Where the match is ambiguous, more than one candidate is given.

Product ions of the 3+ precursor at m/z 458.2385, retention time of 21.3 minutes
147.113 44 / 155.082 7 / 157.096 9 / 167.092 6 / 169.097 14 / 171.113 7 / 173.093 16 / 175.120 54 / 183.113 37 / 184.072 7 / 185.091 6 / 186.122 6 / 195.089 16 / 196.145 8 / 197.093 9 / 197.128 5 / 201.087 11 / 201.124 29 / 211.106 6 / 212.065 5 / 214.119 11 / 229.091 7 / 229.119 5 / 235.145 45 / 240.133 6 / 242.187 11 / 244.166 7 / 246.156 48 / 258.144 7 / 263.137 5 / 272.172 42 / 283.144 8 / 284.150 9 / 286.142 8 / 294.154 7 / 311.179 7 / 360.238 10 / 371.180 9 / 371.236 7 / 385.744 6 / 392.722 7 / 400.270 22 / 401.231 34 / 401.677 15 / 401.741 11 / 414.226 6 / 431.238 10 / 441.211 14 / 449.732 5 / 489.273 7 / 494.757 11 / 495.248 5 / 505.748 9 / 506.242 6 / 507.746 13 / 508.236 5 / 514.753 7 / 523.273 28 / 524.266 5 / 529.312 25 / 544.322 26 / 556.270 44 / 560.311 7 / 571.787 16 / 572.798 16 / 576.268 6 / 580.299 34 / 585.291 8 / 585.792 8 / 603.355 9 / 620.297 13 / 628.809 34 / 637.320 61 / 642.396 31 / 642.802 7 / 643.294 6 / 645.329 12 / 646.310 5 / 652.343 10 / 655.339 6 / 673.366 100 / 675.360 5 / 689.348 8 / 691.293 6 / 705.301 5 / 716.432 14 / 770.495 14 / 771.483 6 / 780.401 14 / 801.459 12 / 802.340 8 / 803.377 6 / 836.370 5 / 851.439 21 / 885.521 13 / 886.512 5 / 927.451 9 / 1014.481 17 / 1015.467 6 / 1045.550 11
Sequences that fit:
1. VNNC(cam)DKLEKPR (high, 99%)
PTMs: carbamidomethylation on C4
Molecular formula: C56H97N19O19S
Intensity explained: 29%
Backbone bonds with an ion: 10 of 10
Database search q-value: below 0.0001
Source protein: Very low-density lipoprotein receptor isoform 3 (Q1HQA4)
Residues whose order the peaks leave open: none
Ions assigned: 175.120 is y1; 186.122 is a2; 197.093 is b2-NH3; 214.119 is b2; 272.172 is y2; 385.744 is y6++; 400.270 is y3; 523.273 is y8++; 529.312 is y4; 571.787 is y9-NH3++; 580.299 is y9++; 628.809 is y10-NH3++; 637.320 is y10++; 642.396 is y5; 770.495 is y6; 885.521 is y7; 1045.550 is y8

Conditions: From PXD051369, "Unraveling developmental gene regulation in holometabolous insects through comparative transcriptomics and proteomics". Organism: Bombyx mori. Developmental time course of the silkworm Bombyx mori covering egg, larval, pupal and adult stages, profiled by paired proteomics and 3' RNA-seq from the same whole-animal samples. Five pooled replicates per timepoint were measured by label-free single-shot proteomics to characterise stage-specific protein dynamics and compare them with transcripts and with Drosophila melanogaster. Recorded for this sample: material: whole animal; time: pupa, day 3 post-pupation; stage: pupa. Proteolytic enzyme: trypsin. Instrument used: Orbitrap Exploris 480. Fragmentation used: HCD.